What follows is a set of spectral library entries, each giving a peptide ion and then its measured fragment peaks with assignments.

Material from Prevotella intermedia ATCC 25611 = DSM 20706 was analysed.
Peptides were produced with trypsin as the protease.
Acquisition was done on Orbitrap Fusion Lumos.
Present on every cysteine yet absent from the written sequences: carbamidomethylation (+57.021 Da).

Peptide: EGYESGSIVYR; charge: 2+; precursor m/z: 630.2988
129.102,45
130.086,17
136.075,92 Imm-Y
147.112,34
175.119,14 y1
185.092,13
187.071,13 b2
201.123,67
225.123,27
229.118,58
242.092,13
258.145,13 internal GSI
304.129,13
338.183,14 y2
356.135,19
395.192,17
413.203,28
437.251,15 y3
458.297,35
469.220,15
515.318,16
556.345,19
568.346,13
620.818,22
685.294,13
694.388,49 y6
714.450,73
730.372,19
772.419,13
781.419,100 y7
819.423,19
827.534,25
853.385,19
867.462,18
892.451,13 y8-H2O
910.463,47 y8
928.581,21
932.503,21
988.456,20
1029.627,19
ID confidence: 99%

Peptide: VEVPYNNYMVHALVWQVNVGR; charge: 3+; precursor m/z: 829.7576
110.071,6 Imm-H
136.075,8 Imm-Y
159.091,5 Imm-W
197.128,9 internal VP
201.123,34 a2
229.118,100 b2
233.128,9 internal PY-CO
261.123,7 internal PY
268.165,15
328.186,6 b3
358.143,11
392.157,6 internal YNN
445.251,7 y4
457.211,6
489.209,6 internal PYNN
510.224,7
544.320,8 y5
545.742,9
602.282,5
651.819,5
652.270,7 internal PYNNY
672.379,15 y6
721.032,11
858.457,39 y7
882.381,6
950.487,10 y16++
957.525,22 y8
1019.439,7
1032.016,10 y17++
1070.609,26 y9
1072.031,9 y18-NH3++
1080.543,42 y18++
1130.574,8
1141.646,25 y10
1278.704,36 y11
1302.631,9
1377.773,11 y12
1508.817,12 y13
1630.733,9
1631.739,11
ID confidence: 99%